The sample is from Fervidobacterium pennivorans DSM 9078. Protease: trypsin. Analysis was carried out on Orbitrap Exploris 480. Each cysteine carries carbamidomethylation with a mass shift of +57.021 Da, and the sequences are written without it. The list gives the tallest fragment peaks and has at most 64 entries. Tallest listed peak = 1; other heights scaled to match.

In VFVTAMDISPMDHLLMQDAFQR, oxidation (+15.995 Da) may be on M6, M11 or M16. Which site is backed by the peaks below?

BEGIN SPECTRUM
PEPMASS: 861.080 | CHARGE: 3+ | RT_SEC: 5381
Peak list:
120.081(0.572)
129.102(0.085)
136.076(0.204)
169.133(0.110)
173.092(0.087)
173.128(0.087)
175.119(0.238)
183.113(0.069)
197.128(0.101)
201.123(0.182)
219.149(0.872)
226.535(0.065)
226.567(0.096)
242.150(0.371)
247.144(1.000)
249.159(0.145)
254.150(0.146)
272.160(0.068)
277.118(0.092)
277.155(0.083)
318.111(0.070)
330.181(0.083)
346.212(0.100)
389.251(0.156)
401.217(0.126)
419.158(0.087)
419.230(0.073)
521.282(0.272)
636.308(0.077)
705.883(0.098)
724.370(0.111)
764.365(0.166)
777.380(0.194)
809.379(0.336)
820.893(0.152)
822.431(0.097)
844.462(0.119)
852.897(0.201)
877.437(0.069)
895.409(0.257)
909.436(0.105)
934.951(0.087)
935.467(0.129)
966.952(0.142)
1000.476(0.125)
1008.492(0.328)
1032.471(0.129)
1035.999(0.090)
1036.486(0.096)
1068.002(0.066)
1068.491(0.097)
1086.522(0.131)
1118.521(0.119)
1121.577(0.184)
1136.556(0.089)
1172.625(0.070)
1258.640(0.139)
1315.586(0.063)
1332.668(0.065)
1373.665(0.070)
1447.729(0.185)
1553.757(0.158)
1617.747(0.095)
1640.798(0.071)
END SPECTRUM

The fragment evidence, y13++ at 809.379, y14++ at 852.897 and y16++ at 966.952, agrees with M11 but not with M6. The ion evidence from y7 at 895.409, y8 at 1008.492 and y9 at 1121.577 matches a modified M11 and not a modification on M16. VFVTAMDISPM(ox)DHLLMQDAFQR, with M11 as the site.

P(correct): 99%
Peaks accounted for:
247.14	b2
219.15	a2
120.08	imm(F)
809.38	y13++
1008.49	y8
521.28	y4
895.41	y7
175.12	y1
852.90	y14++
777.38	y13-CH4SO++
1121.58	y9
201.12	VT internal
764.37	b7
1553.76	y13-CH4SO
820.89	y14-CH4SO++
254.15	VTA-H2O internal
966.95	y16++
1258.64	y10
1032.47	y17++
1000.48	y17-CH4SO++
1118.52	y19++
909.44	b16++
346.21	b3
1617.75	y13
173.13	VT-CO internal
173.09	TA internal
934.95	y16-CH4SO++
419.16	TAMD internal
636.31	y5
419.23	FVTA internal
318.11	AMD internal
1373.67	y11
183.11	VT-H2O internal
272.16	VTA internal